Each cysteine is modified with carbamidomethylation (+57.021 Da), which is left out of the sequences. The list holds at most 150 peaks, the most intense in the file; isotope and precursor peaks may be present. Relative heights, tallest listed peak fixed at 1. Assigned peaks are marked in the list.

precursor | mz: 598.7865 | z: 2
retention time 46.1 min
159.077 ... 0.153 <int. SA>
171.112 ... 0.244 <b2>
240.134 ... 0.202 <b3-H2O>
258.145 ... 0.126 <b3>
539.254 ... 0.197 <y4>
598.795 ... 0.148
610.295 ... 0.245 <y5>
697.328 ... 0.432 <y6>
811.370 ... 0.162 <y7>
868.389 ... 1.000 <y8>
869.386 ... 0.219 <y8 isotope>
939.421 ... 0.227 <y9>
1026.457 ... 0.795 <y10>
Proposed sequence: GISAGNSANSYR, confident, 99%
PTMs: none | Chemical formula: C48H77N17O19 | Theoretical neutral mass: 1195.5582 Da | Precursor mass error: +0.2 ppm | Intensity explained: 96% | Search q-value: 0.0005 | Precursor neutral mass: 1195.558 Da | Order not fixed by the main ion series: G1-I2, N9-R12

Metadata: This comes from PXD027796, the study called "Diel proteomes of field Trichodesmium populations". Conditions of this sample: organism: Trichodesmium; material: colonies of mixed morphology; setting: open ocean surface, subtropical Atlantic; extract: SDS protein extract, tryptic digest. Protease: trypsin. For these measurements the instrument was Q Exactive HF.